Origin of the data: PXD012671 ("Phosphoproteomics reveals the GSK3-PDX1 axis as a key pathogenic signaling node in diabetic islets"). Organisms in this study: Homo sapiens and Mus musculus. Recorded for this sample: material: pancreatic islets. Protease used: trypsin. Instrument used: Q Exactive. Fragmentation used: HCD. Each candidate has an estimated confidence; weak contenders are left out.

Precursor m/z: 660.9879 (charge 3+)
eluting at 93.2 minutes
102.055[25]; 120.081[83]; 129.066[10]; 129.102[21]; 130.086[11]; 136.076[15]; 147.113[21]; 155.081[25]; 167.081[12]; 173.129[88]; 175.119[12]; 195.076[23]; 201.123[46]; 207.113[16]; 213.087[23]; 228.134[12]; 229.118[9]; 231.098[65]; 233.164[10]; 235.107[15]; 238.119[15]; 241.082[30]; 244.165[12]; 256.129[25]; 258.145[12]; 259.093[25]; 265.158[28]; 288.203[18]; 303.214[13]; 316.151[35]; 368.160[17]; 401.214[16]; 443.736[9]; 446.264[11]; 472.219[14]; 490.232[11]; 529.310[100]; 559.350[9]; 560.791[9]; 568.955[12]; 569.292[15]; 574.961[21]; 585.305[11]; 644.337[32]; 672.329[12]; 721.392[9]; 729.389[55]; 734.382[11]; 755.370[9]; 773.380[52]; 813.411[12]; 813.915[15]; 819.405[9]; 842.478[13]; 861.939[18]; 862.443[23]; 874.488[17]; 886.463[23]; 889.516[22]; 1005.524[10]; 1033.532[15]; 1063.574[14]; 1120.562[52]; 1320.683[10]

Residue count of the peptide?
Number of residues: 17.

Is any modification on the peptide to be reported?
No, none.

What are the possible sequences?
- EEPGTFSISFIEDPERK | 99%

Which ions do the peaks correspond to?
102.055 a1, 120.081 imm(F), 129.102 y1-18, 130.086 y1-17, 147.113 y1, 155.081 internal PG, 173.129 internal SI-28, 201.123 internal SI, 207.113 internal FS-28, 213.087 internal DP, 231.098 a2, 235.107 internal FS, 238.119 internal PGT-18, 241.082 b2-18, 256.129 internal PGT, 259.093 b2, 265.158 y4^2+, 303.214 y2, 443.736 y7^2+, 490.232 internal PGTFS, 529.310 y4, 560.791 y9^2+, 574.961 y15^3+, 644.337 y5, 734.382 y12^2+, 755.370 y6-18, 773.380 y6, 813.411 y14^2+, 813.915 y14^2+ isotope, 861.939 y15^2+, 862.443 y15^2+ isotope, 886.463 y7, 1033.532 y8, 1120.562 y9, 1320.683 y11